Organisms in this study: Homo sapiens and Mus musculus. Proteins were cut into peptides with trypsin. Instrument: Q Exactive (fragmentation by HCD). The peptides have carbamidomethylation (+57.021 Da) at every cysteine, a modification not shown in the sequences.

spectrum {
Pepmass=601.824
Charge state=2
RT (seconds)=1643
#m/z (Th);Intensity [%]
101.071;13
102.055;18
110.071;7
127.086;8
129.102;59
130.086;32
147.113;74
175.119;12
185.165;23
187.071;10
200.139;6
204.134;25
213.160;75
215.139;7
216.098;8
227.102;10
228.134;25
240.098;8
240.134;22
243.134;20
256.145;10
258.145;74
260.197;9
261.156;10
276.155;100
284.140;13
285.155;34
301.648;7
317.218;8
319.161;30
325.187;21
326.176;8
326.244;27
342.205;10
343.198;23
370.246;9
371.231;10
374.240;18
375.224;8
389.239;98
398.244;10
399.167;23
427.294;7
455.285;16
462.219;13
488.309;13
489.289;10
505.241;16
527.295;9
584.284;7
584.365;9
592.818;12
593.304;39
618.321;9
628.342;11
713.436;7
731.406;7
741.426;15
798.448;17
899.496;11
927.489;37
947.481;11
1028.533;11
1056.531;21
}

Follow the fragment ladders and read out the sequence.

Precursor neutral mass is 1201.633 Da (m/z 601.824, charge state 2+).

In the y series, reading runs from the C-terminus and begins at water plus a proton (19.018):
y1 147.113: +128.095 = K
y2 276.155: +129.042 = E
y? 462.219: +186.064 = tentatively W, or A + D, or E + G, order unknown
Remainder from the last y ion to MH+: 740.42 = an unresolved gap

b series | from N-terminus | start H+ (1.007):
b? 527.295: +526.288 = an unresolved gap
b? 628.342: +101.047 = T
b? 741.426: +113.084 = L/I
b? 798.448: +57.022 = G
b? 927.489: +129.041 = possibly E
b? 1056.531: +129.042 = E
From the end of the b ladder to the whole peptide (MH+, less water): 128.10 = K

What the steps support is [526.288 Da]TLG[129.041 Da]EK; they leave the rest open. Any L could be I.

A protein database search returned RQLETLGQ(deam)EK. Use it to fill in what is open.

The gap of 526.288 is RQLE, calculated 526.286.
The gap of 129.041 is Q(deam), calculated 129.043.
Calculated mass 1201.630 Da; observed 1201.633 Da.

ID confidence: confident
Peak annotations:
m/z 101.071: imm Q
m/z 102.055: imm E
m/z 129.102: y1-H2O
m/z 130.086: y1-NH3
m/z 147.113: y1
m/z 258.145: y2-H2O
m/z 276.155: y2
m/z 462.219: y4
m/z 527.295: b4
m/z 592.818: prec-H2O 2+
m/z 593.304: prec-NH3 2+
m/z 628.342: b5
m/z 741.426: b6
m/z 798.448: b7
m/z 899.496: a8
m/z 927.489: b8
m/z 1028.533: y9-H2O
m/z 1056.531: b9